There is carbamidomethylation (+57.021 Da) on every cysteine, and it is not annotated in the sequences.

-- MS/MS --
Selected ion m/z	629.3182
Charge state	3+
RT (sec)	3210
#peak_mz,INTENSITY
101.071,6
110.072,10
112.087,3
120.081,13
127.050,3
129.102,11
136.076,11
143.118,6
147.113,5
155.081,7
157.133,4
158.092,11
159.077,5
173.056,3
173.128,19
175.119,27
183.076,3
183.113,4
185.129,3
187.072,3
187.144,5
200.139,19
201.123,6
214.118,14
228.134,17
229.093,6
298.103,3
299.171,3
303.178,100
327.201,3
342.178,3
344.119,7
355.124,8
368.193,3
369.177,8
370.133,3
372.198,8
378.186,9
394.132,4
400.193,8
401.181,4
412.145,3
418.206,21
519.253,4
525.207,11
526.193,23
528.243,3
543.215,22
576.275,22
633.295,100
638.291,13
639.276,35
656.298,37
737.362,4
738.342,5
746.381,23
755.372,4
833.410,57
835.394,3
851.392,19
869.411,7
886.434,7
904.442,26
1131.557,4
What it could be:
  QADGGNIVNIASIGGTN(deam)GAR (prob. 99%)
Intensity explained: 86%
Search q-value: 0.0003
Observed mass: 1884.933 Da
Order taken from the database: Q1-N6, G18-A19
Peak labels:
- y1, 175.119
- y3, 303.178
- y4, 418.206
- y5, 519.253
- y6, 576.275
- y7, 633.295
- y8, 746.381
- y9, 833.410
- y10, 904.442
- b6, 543.215
- b7, 656.298
- b8, 755.372
- b9, 869.411
- y1-NH3, 158.092
- y4-H2O, 400.193
- y4-NH3, 401.181
- y10-H2O, 886.434
- b2-NH3, 183.076
- b3-NH3, 298.103
- b4-NH3, 355.124
- b5-NH3, 412.145
- b6-H2O, 525.207
- b6-NH3, 526.193
- b7-H2O, 638.291
- b7-NH3, 639.276
- b8-H2O, 737.362
- b8-NH3, 738.342
- b9-H2O, 851.392
- a1, 101.071
- int IA-CO, 157.133
- int AS, 159.077
- int DG, 173.056
- int SI-CO, 173.128
- int SI-H2O, 183.113
- int IA, 185.129
- int AD, 187.072
- int NI-CO, 200.139
- int SI, 201.123
- int VN, 214.118
- int NI, 228.134
- int GGN, 229.093
- int NIA, 299.171
- int NIV, 327.201
- int GGNI, 342.178
- int DGGN, 344.119
- Imm-R-NH3, 112.087

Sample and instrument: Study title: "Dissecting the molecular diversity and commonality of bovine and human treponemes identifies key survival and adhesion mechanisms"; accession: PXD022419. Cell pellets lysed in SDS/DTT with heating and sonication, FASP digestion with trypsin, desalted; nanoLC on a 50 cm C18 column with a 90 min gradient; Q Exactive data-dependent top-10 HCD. Sample details: material: cell pellet. The digestion used trypsin. MS/MS acquired on Q Exactive.